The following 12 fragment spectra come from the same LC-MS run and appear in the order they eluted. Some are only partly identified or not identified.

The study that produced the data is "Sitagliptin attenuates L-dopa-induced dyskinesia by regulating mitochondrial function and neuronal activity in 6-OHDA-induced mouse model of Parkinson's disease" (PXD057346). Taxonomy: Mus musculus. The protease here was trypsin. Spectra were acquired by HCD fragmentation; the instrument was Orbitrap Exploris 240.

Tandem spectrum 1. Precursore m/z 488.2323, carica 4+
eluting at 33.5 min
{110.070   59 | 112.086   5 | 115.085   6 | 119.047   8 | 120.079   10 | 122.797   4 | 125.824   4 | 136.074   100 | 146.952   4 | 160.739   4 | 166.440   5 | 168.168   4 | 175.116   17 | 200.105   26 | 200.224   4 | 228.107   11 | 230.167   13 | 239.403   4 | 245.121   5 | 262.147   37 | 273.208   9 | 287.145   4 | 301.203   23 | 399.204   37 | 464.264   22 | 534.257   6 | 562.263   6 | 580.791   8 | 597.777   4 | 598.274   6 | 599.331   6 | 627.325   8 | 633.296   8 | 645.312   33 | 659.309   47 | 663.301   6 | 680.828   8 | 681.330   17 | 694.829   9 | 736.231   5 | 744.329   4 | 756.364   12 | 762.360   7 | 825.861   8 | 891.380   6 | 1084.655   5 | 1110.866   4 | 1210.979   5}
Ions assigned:
y1 +R	175.12
y2 +S	262.15
y3 +H	399.20
y3 2+	200.11
y4 +Y	562.26
y5 +A	633.30
y7 +EE	891.38
y9 2+ +FR	597.78
b1 +[+229.1629]-A	301.20
b2 +Y	464.26
b3 +Y	627.33
b4 +E	756.36
b8 2+	659.31
b9 2+ +A	694.83
y2-NH3	245.12
y6-H2O	744.33
a1	273.21
a3	599.33
H immonium	110.07
R-NH3 immonium	112.09
F immonium	120.08
Y immonium	136.07
whole tag	230.17
y9 2+ isotope	598.27
Sequence: [+229.1629]-AYYEFREEAYHSR
Match confidence: firm, 99%

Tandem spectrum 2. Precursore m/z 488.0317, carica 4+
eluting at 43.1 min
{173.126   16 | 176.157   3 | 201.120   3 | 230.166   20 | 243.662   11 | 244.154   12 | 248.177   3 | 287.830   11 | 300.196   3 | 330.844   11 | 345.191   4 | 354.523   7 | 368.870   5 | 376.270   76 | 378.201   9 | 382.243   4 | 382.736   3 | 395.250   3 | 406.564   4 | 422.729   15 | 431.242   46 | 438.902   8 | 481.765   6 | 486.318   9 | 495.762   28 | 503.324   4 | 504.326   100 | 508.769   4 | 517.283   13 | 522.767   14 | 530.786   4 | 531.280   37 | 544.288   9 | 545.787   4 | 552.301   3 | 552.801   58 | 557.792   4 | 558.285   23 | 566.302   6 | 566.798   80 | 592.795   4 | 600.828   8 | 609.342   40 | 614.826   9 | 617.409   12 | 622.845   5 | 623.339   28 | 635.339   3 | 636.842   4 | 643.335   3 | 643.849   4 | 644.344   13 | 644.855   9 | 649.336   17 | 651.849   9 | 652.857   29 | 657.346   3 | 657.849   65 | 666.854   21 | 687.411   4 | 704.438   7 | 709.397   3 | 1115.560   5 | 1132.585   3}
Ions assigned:
y1 +K[+229.1629]	376.27
y2 +Q	504.33
y3 +I	617.41
y4 +S	704.44
b3 2+ +[+229.1629]-GRR	300.20
b5 2+ +FD	431.24
b5 3+	287.83
b6 2+ +E	495.76
b6 3+	330.84
b7 2+ +A	531.28
b7 3+	354.52
b8 +A	1132.59
b8 2+	566.80
b8 3+	378.20
b9 2+ +L	623.34
b10 2+ +S	666.85
y2-H2O	486.32
y2-NH3 2+	244.15
y4-NH3	687.41
b5-NH3 2+	422.73
b7-NH3 2+	522.77
b8-NH3	1115.56
b8-H2O 2+	557.79
b8-NH3 2+	558.29
b9-NH3 2+	614.83
b10-H2O 2+	657.85
LS-CO internal	173.13
LS internal	201.12
whole tag	230.17
Sequence: [+229.1629]-GRRFDEAALSIQK[+229.1629]
Match confidence: firm, 99%

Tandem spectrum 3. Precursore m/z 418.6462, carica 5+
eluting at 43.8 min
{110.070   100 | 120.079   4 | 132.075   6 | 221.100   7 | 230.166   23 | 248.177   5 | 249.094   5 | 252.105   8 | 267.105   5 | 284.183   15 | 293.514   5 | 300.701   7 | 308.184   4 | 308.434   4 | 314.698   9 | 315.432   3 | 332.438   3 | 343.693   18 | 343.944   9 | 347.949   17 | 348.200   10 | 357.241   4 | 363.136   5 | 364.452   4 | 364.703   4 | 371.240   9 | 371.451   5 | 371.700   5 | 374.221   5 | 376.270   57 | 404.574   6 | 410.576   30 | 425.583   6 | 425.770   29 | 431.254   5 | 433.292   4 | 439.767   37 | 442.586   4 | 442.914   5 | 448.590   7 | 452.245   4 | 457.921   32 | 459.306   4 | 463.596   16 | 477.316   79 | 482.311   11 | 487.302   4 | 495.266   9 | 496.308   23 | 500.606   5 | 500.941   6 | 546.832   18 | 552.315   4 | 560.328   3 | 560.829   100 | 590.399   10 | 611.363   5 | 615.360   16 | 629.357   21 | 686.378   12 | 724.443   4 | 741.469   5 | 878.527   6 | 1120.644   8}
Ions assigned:
y1 +K[+229.1629]	376.27
y2 +T	477.32
y3 +L	590.40
b3 2+ +[+229.1629]-LRE	314.70
b4 +L	741.47
b4 2+	371.24
b5 +H	878.53
b5 2+	439.77
b5 3+	293.51
b6 2+ +L	496.31
b7 +E	1120.64
b7 2+	560.83
b7 3+	374.22
b8 2+ +H	629.36
b9 2+ +N	686.38
b9 3+	457.92
b10 3+ +Q	500.61
y2-H2O	459.31
b3-NH3	611.36
b4-NH3	724.44
b5-NH3 2+	431.25
b6-H2O 2+	487.30
b7-NH3 2+	552.32
EH-H2O internal	249.09
HN internal	252.11
EH internal	267.11
H immonium	110.07
whole tag	230.17
b10 3+ isotope	500.94
Sequence: [+229.1629]-LRELHLEHNQLTK[+229.1629]
Match confidence: firm, 99%

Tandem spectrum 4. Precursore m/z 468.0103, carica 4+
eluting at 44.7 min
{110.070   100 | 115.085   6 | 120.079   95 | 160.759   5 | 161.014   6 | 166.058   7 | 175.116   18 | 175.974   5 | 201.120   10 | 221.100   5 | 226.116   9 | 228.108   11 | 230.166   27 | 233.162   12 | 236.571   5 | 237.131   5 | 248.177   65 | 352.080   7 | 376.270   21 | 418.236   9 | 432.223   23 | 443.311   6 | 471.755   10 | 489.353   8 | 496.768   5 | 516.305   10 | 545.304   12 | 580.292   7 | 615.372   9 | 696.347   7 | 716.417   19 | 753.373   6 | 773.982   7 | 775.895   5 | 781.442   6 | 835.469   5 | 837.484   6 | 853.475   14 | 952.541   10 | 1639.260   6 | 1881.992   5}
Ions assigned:
y1 +R	175.12
y4 +LVE	516.31
y5 +V	615.37
y6 +T	716.42
y7 +H	853.48
y8 +V	952.54
y7-H2O	835.47
y7-H2O 2+	418.24
LS internal	201.12
PQ internal	226.12
VH internal	237.13
H immonium	110.07
F immonium	120.08
whole tag	230.17
Sequence: [+229.1629]-FLSDPQVHTVLVER
Match confidence: good, 90%

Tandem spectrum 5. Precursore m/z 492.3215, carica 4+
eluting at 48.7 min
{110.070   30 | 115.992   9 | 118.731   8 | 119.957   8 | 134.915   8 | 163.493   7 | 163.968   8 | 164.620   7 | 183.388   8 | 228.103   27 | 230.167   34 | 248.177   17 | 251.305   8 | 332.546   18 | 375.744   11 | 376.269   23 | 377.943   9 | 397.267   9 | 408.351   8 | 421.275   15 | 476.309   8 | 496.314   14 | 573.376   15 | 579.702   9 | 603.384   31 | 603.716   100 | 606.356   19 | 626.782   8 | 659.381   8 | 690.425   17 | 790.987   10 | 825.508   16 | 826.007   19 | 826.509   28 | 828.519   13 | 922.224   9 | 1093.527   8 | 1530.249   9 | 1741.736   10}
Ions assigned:
y1 +K[+229.1629]	376.27
y6 2+	573.38
y8 2+ +YA	690.43
b2 2+ +[+229.1629]-K[+229.1629]Y	375.74
b5 2+ +AGL	496.31
whole tag	230.17
Sequence: [+229.1629]-K[+229.1629]YAGLLEK[+229.1629]K[+229.1629]
Match confidence: good, 90%

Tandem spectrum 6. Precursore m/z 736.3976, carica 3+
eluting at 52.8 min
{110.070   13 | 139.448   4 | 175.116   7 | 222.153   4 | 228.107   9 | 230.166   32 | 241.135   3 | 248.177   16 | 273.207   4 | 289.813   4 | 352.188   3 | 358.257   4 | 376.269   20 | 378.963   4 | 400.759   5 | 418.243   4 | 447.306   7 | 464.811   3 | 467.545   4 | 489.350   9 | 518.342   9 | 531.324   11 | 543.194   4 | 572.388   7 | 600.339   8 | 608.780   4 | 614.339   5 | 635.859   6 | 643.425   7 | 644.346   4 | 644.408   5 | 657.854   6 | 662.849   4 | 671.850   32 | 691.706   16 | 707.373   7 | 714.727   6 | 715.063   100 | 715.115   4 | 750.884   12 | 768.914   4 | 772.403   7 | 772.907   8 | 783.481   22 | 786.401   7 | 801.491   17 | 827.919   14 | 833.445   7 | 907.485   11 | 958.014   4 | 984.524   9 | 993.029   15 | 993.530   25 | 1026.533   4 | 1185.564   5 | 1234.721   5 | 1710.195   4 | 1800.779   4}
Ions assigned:
y1 +K[+229.1629]	376.27
y2 +L	489.35
b2 +[+229.1629]-TS	418.24
b3 +I	531.32
b4 +L	644.41
b5 2+ +R	400.76
b10 2+	614.34
b11 2+ +D	671.85
b12 2+ +A	707.37
b13 2+ +S	750.88
b14 2+ +A	786.40
y1-H2O	358.26
y3-CH4SO	572.39
y4-CH4SO	643.43
y6-CH4SO	801.49
b5-NH3	783.48
b11-H2O 2+	662.85
parent-CH4SO 3+	715.06
PGGSED internal	543.19
whole tag	230.17
Sequence: [+229.1629]-TSILRPGGSEDASAM[+15.9949]LK[+229.1629]
Match confidence: firm, 99%

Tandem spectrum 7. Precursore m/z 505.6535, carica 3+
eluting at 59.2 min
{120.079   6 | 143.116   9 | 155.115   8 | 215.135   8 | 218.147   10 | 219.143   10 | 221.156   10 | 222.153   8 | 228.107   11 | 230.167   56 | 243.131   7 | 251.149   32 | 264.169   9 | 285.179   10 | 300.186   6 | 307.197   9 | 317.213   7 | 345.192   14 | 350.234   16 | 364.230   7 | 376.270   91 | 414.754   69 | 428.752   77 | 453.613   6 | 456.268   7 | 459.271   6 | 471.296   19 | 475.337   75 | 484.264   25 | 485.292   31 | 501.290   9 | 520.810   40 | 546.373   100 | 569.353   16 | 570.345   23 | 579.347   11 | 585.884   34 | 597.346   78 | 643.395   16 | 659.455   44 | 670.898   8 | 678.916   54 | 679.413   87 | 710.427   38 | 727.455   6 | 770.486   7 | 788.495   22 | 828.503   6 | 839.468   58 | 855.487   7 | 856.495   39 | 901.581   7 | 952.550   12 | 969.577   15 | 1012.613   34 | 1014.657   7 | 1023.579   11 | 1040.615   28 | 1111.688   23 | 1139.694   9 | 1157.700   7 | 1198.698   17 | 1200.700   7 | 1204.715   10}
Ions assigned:
y1 +K[+229.1629]	376.27
y2 +V	475.34
y3 +A	546.37
y4 +L	659.46
y5 +E	788.50
y6 +I	901.58
y7 +I	1014.66
y8 2+ +R	585.88
b1 +[+229.1629]-D	345.19
b2 +R	501.29
b2 2+	251.15
b4 +II	727.46
b4 2+	364.23
b5 +E	856.50
b5 2+	428.75
b6 +L	969.58
b6 2+	485.29
b7 +A	1040.62
b7 2+	520.81
b8 2+ +V	570.35
y5-H2O	770.49
b2-NH3	484.26
b3-NH3	597.35
b4-NH3	710.43
b5-NH3	839.47
b6-NH3	952.55
b7-NH3	1023.58
a5	828.50
a7	1012.61
IE-CO internal	215.14
IE internal	243.13
whole tag	230.17
Sequence: [+229.1629]-DRIIELAVK[+229.1629]
Match confidence: firm, 99%

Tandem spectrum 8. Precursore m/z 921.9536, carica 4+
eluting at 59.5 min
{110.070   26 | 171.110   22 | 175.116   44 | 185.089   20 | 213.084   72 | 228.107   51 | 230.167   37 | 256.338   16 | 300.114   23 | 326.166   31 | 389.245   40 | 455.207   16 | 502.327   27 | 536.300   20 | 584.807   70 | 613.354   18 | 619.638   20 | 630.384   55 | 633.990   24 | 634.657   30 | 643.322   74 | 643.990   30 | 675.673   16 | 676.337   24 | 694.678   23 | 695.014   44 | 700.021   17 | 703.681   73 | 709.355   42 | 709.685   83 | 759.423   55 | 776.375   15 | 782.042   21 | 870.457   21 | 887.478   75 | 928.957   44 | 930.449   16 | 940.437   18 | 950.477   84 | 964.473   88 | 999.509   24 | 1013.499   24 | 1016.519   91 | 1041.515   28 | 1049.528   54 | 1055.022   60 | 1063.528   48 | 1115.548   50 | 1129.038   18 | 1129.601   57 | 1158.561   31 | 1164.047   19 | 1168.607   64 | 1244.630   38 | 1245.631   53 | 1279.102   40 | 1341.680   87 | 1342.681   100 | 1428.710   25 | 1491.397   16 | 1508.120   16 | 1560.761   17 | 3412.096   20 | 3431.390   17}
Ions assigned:
y1 +R	175.12
y3 +TI	389.25
y4 +L	502.33
y5 +Q	630.38
y6 +E	759.42
y7 +Q	887.48
y8 +E	1016.52
y9 +L	1129.60
y10 +D	1244.63
y11 +P	1341.68
y12 +S	1428.71
b6	1168.61
b6 2+	584.81
b13 2+	928.96
b13 3+	619.64
b14 2+ +A	964.47
b14 3+	643.32
b15 3+ +P	675.67
b16 2+ +T	1063.53
b16 3+	709.36
b17 2+ +M	1129.04
b18 3+ +S	782.04
y5-NH3	613.35
y7-NH3	870.46
b16-NH3 2+	1055.02
b18-NH3 2+	1164.05
SP internal	185.09
PD internal	213.08
SPD internal	300.11
PDL internal	326.17
PDLE internal	455.21
whole tag	230.17
b16 3+ isotope	709.69
y10 isotope	1245.63
y11 isotope	1342.68
Sequence: [+229.1629]-SK[+229.1629]YSEDSRETTGGAPTMSPDLEQEQLTIR
Match confidence: firm, 99%

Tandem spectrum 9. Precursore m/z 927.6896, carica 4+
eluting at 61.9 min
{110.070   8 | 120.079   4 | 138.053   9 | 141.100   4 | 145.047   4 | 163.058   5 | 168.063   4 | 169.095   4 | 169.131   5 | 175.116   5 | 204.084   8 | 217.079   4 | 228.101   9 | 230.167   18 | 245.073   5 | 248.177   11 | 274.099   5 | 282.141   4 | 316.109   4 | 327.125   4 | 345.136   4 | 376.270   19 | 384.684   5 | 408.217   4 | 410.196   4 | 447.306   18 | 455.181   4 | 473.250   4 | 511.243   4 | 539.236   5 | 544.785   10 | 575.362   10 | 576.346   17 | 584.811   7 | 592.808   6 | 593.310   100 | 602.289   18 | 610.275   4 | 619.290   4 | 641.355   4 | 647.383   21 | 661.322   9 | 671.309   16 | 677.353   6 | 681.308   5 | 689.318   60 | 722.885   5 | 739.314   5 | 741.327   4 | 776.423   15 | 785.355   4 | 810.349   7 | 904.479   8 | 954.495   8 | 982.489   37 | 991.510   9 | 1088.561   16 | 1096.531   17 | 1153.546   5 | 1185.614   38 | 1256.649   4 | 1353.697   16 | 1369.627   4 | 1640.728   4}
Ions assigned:
y1 +K[+229.1629]	376.27
y2 +A	447.31
y3 +E	576.35
y4 +A	647.38
y5 +E	776.42
y6 +Q	904.48
y7 +S	991.51
y8 +P	1088.56
y8 2+	544.79
y9 +P	1185.61
y9 2+	593.31
y10 +A	1256.65
y11 +P	1353.70
y11 2+	677.35
b3 +[+229.1629]-GEG	473.25
b4 +E	602.29
b5 +S	689.32
b8 +PPV	982.49
b9 +N	1096.53
b10 +G	1153.55
b12 +TD	1369.63
b15 +EAA	1640.73
b5-H2O	671.31
a5	661.32
a8	954.50
PA-CO internal	141.10
PA internal	169.10
ES internal	217.08
DE internal	245.07
GES internal	274.10
SPP internal	282.14
EGE internal	316.11
SQE-H2O internal	327.13
SQE internal	345.14
PPVN internal	408.22
PPSQ internal	410.20
PPSQE internal	539.24
PPSQEA internal	610.28
whole tag	230.17
Sequence: [+229.1629]-GEGESPPVNGTDEAAGATGDAIEPAPPSQEAEAK[+229.1629]
Match confidence: firm, 99%

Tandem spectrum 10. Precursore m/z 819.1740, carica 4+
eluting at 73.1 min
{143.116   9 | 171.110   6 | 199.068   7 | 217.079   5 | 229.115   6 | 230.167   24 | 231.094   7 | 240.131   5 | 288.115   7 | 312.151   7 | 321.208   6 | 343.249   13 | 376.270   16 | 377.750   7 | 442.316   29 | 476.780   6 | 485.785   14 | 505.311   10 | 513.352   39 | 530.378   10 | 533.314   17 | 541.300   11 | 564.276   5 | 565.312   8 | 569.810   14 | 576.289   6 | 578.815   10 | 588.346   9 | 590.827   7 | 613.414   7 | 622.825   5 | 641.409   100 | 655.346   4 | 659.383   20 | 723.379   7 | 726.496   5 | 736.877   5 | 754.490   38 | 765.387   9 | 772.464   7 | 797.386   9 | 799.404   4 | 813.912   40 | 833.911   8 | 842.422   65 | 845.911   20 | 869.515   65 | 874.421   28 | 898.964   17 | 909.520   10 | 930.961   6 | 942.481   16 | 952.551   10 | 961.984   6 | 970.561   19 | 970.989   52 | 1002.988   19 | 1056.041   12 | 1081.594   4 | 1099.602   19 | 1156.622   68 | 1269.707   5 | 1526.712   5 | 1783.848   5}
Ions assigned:
y1 +K[+229.1629]	376.27
y2 +E	505.31
y4 +AM[+15.9949]	723.38
y7 2+ +RHI	565.31
y8 2+ +D	622.83
y11 2+ +GYE	797.39
y12 2+ +P	845.91
y12 3+	564.28
y13 2+ +G	874.42
y14 2+ +L	930.96
y16 2+ +GS	1002.99
b1 +[+229.1629]-L	343.25
b2 +V	442.32
b3 +A	513.35
b4 +Q	641.41
b5 +L	754.49
b6 +D	869.52
b7 +T	970.56
b8 +E	1099.60
b9 +G	1156.62
b10 +I	1269.71
y3-CH4SO	588.35
y4-CH4SO	659.38
y5-CH4SO	772.46
y6-CH4SO	909.52
y7-CH4SO 2+	533.31
y8-CH4SO 2+	590.83
y11-CH4SO 2+	765.39
y12-CH4SO 2+	813.91
y13-CH4SO 2+	842.42
y14-CH4SO 2+	898.96
y16-CH4SO 2+	970.99
b7-H2O	952.55
b8-H2O	1081.59
a4	613.41
a5	726.50
VA-CO internal	143.12
VA internal	171.11
DT-H2O internal	199.07
DT internal	217.08
LD internal	229.12
TE internal	231.09
TEG internal	288.12
whole tag	230.17
Sequence: [+229.1629]-LVAQLDTEGIGSLGPGYEDRHIAM[+15.9949]EK[+229.1629]
Match confidence: firm, 99%

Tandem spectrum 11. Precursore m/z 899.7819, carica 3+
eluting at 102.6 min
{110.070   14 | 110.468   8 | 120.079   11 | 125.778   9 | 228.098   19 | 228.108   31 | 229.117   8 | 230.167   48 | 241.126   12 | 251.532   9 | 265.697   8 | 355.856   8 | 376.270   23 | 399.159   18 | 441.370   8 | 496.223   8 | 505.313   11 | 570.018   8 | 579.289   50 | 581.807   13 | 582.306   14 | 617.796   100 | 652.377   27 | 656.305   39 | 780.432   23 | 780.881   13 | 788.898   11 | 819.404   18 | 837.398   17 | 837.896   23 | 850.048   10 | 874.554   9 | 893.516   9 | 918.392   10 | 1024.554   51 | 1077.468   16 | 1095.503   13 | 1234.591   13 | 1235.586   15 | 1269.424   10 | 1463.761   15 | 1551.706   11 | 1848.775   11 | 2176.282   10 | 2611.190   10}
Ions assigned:
y1 +K[+229.1629]	376.27
y2 +E	505.31
y3 +F	652.38
y4 +Q	780.43
y5 +I	893.52
y6 +M	1024.55
y10	1463.76
b3 +[+229.1629]-FSD	579.29
b8	1234.59
b8 2+	617.80
b12 2+	837.40
y11-H2O 2+	780.88
b5-NH3	819.40
PWD internal	399.16
F immonium	120.08
whole tag	230.17
b12 2+ isotope	837.90
b8 isotope	1235.59
Sequence: [+229.1629]-FSDTRPWDPLNDMIQFEK[+229.1629]
Match confidence: good, 90%

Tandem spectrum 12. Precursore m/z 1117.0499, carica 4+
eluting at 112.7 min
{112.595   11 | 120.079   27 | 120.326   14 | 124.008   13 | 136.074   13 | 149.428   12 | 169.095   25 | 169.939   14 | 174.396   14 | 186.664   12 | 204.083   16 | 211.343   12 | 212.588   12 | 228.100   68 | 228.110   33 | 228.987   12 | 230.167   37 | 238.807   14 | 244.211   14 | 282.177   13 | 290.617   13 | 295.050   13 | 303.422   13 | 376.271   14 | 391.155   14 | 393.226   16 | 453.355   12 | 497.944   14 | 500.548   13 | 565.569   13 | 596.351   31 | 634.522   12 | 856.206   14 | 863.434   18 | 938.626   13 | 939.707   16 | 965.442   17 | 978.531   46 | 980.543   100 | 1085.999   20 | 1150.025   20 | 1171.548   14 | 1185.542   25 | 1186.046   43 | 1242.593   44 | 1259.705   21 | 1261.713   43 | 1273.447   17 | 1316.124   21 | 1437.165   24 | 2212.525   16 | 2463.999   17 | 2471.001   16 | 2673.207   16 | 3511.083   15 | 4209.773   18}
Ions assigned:
y1 +K[+229.1629]	376.27
y3 +GY	596.35
y7	980.54
y10 +PAL	1261.71
b1 +[+229.1629]-Y	393.23
b5	863.43
b15 2+	1086.00
b17 2+ +AG	1150.03
b18 2+ +A	1185.54
b22 2+	1437.17
PAL internal	282.18
FQD internal	391.16
F immonium	120.08
Y immonium	136.07
whole tag	230.17
b18 2+ isotope	1186.05
Sequence: [+229.1629]-YLNQDYETLRNEC[+57.0215]LEAGALFQDPSFPALPSSLGYK[+229.1629]
Match confidence: tentative, 60%